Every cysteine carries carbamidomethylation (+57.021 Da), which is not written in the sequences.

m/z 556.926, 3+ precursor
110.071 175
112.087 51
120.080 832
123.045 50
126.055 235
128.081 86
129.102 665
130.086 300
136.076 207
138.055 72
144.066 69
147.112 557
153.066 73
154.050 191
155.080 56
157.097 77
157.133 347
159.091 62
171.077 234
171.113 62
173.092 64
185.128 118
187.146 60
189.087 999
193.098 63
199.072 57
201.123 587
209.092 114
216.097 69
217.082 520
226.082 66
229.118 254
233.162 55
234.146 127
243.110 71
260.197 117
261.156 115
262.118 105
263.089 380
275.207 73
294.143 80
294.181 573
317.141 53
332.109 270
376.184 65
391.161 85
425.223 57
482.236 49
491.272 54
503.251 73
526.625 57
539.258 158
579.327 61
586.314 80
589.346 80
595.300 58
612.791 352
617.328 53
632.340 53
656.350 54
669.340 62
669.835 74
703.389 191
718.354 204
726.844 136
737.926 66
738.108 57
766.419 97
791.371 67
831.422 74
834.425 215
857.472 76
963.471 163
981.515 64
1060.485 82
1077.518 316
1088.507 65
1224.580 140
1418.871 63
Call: SEDLFNEMNWQKK
Confidence: confident
Runners-up: none
Monoisotopic mass: 1667.7614 Da
Matched intensity: 57%
Bonds covered: 11 of 12
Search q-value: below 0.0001
Interpreted peaks:
y1	147.11
y2	275.21
y4	589.35
y5	703.39
y6	834.43
y7	963.47
y7^2	482.24
y8	1077.52
y8^2	539.26
y9	1224.58
y9^2	612.79
y10^2	669.34
y11^2	726.84
y12^2	791.37
b2	217.08
b3	332.11
y1-H2O	129.10
y1-NH3	130.09
y8-NH3	1060.49
b2-H2O	199.07
a2	189.09
DL-CO internal	201.12
DL internal	229.12
FN internal	262.12
DLF internal	376.18
FNE internal	391.16
imm. F	120.08
imm. W	159.09

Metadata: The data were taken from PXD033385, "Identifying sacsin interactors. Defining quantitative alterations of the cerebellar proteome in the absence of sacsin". Species in the dataset: Homo sapiens and Mus musculus. Recorded for this sample: strain: C57BL/6; material: cerebellum; genotype: wild type; extract: whole tissue lysate (8 M urea); method: Orbitrap Exploris 480. The proteins had been digested by trypsin. Fragmentation method: HCD.